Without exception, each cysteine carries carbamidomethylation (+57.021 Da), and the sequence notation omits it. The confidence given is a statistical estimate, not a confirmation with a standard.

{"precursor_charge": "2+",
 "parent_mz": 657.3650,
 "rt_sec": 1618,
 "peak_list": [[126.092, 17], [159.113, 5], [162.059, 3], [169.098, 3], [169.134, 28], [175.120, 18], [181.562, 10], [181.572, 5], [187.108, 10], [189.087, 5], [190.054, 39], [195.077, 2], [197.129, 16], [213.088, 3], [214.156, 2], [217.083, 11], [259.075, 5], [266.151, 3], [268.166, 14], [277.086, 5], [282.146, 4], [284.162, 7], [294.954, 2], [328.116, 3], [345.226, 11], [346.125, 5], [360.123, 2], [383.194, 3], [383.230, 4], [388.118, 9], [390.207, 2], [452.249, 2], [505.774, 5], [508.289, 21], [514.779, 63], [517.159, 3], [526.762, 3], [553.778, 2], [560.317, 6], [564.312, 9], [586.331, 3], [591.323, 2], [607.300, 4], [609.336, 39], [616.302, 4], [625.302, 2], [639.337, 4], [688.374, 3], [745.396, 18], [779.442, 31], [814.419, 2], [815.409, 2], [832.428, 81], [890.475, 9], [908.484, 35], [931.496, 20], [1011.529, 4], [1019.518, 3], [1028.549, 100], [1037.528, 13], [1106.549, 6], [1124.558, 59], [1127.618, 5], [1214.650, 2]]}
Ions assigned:
imm(K(ac)-NH3) 126.092
a2 159.113
b2-H2O 169.098
int(VP-CO) 169.134
y1 175.120
b2 187.108
int(VP) 197.129
int(SVP-H2O) 266.151
b3-H2O 268.166
int(SVP) 284.162
b4 383.230
y3 390.207
y9-H2O++ 505.774
y9++ 514.779
y4 560.317
y10++ 564.312
y5 688.374
y6 745.396
y7-H2O 814.419
y7-NH3 815.409
y7 832.428
y8 931.496
y9-NH3 1011.529
y9 1028.549
y10 1127.618
y11 1214.650
ID: VSVPVSGQK[+42.0106]TNR
Reliability: 99%
Modified residues: acetylation on K9
Formula: C55H96N18O19
Mass error: +4.2 ppm
Cleavages seen: 10 of 11
Protein match: Regulatory protein SIR3 (SIR3, P06701)
Residues: 211-222
Organism: Saccharomyces cerevisiae
Neutral mass: 1312.715 Da

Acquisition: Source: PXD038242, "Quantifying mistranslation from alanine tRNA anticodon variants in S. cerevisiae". Biological source: Saccharomyces cerevisiae. The study measures how much alanine is wrongly incorporated into yeast proteins when cells express one of 57 alanine tRNAs with altered anticodons. Each strain carries a single-copy plasmid with one tRNA variant under doxycycline induction, and the proteome is analysed by LC-MS/MS to detect substitutions of the codon-specified amino acid by alanine. Recorded for this sample: material: cells; medium: medium lacking leucine and uracil. Digested with trypsin. Precursors were fragmented using HCD; instrument: Orbitrap Eclipse.